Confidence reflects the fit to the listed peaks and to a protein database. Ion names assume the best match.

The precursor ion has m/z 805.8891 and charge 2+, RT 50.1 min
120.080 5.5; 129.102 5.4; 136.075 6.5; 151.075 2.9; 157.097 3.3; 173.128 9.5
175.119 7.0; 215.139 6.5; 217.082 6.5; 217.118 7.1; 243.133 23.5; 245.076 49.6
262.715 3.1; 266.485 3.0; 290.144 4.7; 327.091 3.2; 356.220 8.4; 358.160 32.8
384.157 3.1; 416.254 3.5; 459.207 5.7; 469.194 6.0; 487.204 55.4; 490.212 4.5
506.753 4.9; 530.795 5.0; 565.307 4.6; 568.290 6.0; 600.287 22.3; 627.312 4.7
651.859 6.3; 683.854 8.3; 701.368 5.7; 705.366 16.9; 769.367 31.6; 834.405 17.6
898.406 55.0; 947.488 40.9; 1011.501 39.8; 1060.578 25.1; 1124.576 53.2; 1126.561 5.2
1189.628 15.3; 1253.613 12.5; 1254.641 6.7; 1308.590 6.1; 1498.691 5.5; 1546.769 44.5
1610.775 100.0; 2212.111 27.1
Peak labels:
| m/z | ion |
|---|---|
| 175.119 | y1 +R |
| 290.144 | y2 +D |
| 565.307 | y4 +KF |
| 769.367 | y6 +GM[Oxidation] |
| 898.406 | y7 +E |
| 1124.576 | y9 +II |
| 1253.613 | y10 +E |
| 627.312 | y10^2+ |
| 683.854 | y11^2+ +L |
| 245.076 | b2 +DE |
| 358.160 | b3 +L |
| 487.204 | b4 +E |
| 600.287 | b5 +I |
| 705.366 | y6-CH4SO |
| 834.405 | y7-CH4SO |
| 947.488 | y8-CH4SO |
| 1060.578 | y9-CH4SO |
| 651.859 | y11-CH4SO^2+ |
| 469.194 | b4-H2O |
| 217.082 | a2 |
| 459.207 | a4 |
| 1610.775 | p |
| 215.139 | int EL-CO |
| 243.133 | int EL |
| 356.220 | int LEI |
| 120.080 | Imm-F |
First choice: DELEIIEGM[Oxidation]KFDR
Estimated confidence: 0.99
Calculated monoisotopic mass: 1609.7658 Da
Intensity explained: 73%
Protein: 60 kDa heat shock protein, mitochondrial (HSPD1, P10809)
Taxon: Homo sapiens
Precursor neutral mass: 1609.764 Da
Order taken from the database: D1-E2, G8-M9, K10-F11

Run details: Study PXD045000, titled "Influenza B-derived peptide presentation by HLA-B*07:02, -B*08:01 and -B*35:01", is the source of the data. Sample species: Homo sapiens. Sample details: strain: C1R.B*07:02; material: B-lymphoblastoid cells; genotype: transfected with HLA-B*07:02; treatment: uninfected; extract: HLA class I peptides immunopurified with W6/32 antibody; fraction: pool 7. These are peptides measured without any protease digest. Data were collected on Q Exactive.